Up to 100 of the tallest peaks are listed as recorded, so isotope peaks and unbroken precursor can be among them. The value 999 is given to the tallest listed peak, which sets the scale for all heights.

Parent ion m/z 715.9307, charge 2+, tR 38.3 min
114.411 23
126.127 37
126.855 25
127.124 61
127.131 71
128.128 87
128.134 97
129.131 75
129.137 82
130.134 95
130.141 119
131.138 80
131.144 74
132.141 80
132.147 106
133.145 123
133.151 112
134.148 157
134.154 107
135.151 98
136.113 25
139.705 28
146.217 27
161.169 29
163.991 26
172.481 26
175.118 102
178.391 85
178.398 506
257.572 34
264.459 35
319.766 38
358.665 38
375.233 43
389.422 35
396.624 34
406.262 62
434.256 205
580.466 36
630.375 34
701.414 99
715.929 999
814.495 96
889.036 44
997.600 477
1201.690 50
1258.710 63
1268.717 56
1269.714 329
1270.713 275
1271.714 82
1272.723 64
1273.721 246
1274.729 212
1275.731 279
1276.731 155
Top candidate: (tmtpro)-EPVALIETVR (confident)
Mods: a TMTpro tag on the N-terminus
Molecular formula: C58[13C]7H112N14[15N]2O19
Calculated mass: 1429.8465 Da
Error: +0.2 ppm
Backbone bonds with an ion: 6 of 9
Source protein: 26S proteasome regulatory subunit RPN2 (RPN2, P32565)
Peak annotations: 126.127 is reporter ion; 127.124 is reporter ion; 127.131 is reporter ion; 128.128 is reporter ion; 128.134 is reporter ion; 129.131 is reporter ion; 129.137 is reporter ion; 130.134 is reporter ion; 130.141 is reporter ion; 131.138 is reporter ion; 131.144 is reporter ion; 132.141 is reporter ion; 132.147 is reporter ion; 133.145 is reporter ion; 133.151 is reporter ion; 134.148 is reporter ion; 134.154 is reporter ion; 135.151 is reporter ion; 175.118 is y1; 375.233 is y3; 406.262 is a1; 434.256 is b1; 630.375 is b3; 701.414 is b4; 715.929 is precursor(2+); 814.495 is b5; 997.600 is y9

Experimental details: Organism(s): Saccharomyces cerevisiae. Sample conditions: strain: W303; material: cells; genotype: wild type; medium: YEPD (yeast extract, peptone, glucose); method: TMT isobaric labelling. The digest was prepared with trypsin. The spectra were recorded with HCD fragmentation.